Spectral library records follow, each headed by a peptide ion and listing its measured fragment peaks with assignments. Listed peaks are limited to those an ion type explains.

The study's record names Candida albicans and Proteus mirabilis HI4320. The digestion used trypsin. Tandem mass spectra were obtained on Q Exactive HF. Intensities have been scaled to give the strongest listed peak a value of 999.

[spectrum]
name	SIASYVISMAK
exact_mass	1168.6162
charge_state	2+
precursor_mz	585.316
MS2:
129.1025 54 y1-H2O+
130.0864 27 y1-NH3+
136.0759 165 imm(Y)
147.1126 61 y1+
159.0760 20 int(AS)
173.1284 999 a2+
185.1648 97 int(VI-CO)
200.1392 43 y2-H2O+
201.1233 238 b2+
213.1594 48 int(VI)
218.1501 82 y2+
219.0796 24 int(SM)
223.1073 39 int(SY-CO)
235.1451 38 int(YV-CO)
251.1015 41 int(SY)
254.1492 16 b3-H2O+
263.1388 21 int(YV)
272.1613 40 b3+
282.1804 21 int(VIS-H2O)
290.1154 15 int(SMA)
300.1910 21 int(VIS)
304.1294 92 int(ASY-H2O)
322.1393 77 int(ASY)
332.1612 26 y3-NH3+
341.1821 17 b4-H2O+
349.1918 68 y3+
350.1693 49 int(SYV)
403.2003 18 int(ISMA)
421.2080 73 int(ASYV)
436.2227 181 y4+
549.3069 103 y5+
603.3110 26 b6-H2O+
648.3745 54 y6+
811.4343 23 y7+
898.4615 33 y8+
969.5099 59 y9+
Match probability: 0.99

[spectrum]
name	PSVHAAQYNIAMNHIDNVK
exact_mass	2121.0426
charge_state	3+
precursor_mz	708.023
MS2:
129.1022 509 y1-H2O+
130.0866 348 y1-NH3+
136.0759 999 imm(Y)
147.1131 495 y1+
157.0979 170 a2+
167.0817 270 b2-H2O+
185.0916 306 b2+
266.1508 210 b3-H2O+
360.2223 173 y3+
393.2247 171 a4+
421.2182 304 b4+
454.1849 127 int(AMNH)
475.2501 449 y4+
492.2557 228 b5+
563.2919 298 b6+
588.3333 259 y5+
691.3502 378 b7+
725.3929 285 y6+
839.4341 244 y7+
854.4108 303 b8+
968.4597 390 b9+
970.4703 263 y8+
1041.5121 285 y9+
Match probability: 0.99

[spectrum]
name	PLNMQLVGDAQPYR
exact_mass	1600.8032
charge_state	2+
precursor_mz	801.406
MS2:
136.0761 206 imm(Y)
175.1194 278 y1+
183.1494 868 a2+
211.1440 463 b2+
218.0953 96 int(NM-CO)
228.1352 221 int(LN)
242.1492 87 int(QL)
246.0909 88 int(NM)
260.1066 121 int(MQ)
321.1571 90 y2-NH3+
325.1869 999 b3+
374.1496 176 int(NMQ)
418.2079 380 y3-NH3+
428.2356 114 a4+
435.2335 343 y3+
456.2274 207 b4+
487.2328 91 int(LNMQ)
565.2812 193 y10-NH3++
567.2633 131 b5-NH3+
584.2856 140 b5+
634.3301 909 y5+
680.3394 77 b6-NH3+
749.3651 113 y6+
806.3857 597 y7+
905.4489 476 y8+
1018.5327 471 y9+
1129.5604 139 y10-NH3+
1146.5802 188 y10+
1277.6268 138 y11+
1391.6588 178 y12+
Match probability: 0.99

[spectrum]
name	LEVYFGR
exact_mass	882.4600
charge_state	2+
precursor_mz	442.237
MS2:
120.0809 209 imm(F)
136.0756 452 imm(Y)
158.0925 220 y1-NH3+
175.1186 312 y1+
201.1230 235 int(EV-CO)
215.1162 130 y2-NH3+
215.1389 999 a2+
229.1168 122 int(EV)
232.1404 116 y2+
235.1449 174 int(VY-CO)
243.1345 641 b2+
263.1387 161 int(VY)
283.1449 136 int(YF-CO)
311.1371 87 int(YF)
362.1808 247 y3-NH3+
379.2067 265 y3+
542.2742 593 y4+
641.3340 713 y5+
770.3788 254 y6+
Match probability: 0.99